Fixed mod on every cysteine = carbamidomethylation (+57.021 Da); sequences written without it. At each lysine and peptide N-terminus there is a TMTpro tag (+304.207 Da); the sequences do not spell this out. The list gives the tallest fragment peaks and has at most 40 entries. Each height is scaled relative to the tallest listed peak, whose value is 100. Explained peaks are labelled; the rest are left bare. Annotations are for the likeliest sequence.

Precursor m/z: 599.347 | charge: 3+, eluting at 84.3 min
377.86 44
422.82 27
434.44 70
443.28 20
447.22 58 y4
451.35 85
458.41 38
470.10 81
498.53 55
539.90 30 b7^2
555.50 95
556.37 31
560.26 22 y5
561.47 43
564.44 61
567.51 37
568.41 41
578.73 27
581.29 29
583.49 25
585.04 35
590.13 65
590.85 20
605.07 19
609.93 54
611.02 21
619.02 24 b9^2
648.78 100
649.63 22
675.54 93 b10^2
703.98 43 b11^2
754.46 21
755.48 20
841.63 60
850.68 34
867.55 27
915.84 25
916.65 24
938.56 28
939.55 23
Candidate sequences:
1. DIVLVAYSALGSQR, probability 60%

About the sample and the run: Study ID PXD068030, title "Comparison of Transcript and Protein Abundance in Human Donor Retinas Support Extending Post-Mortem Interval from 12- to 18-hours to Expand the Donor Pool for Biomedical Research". The sample is from Homo sapiens. Proteins were cut into peptides with trypsin. Spectra from Orbitrap Eclipse, fragmentation method CID. Fragments were measured at unit resolution, so match them within 0.5 m/z.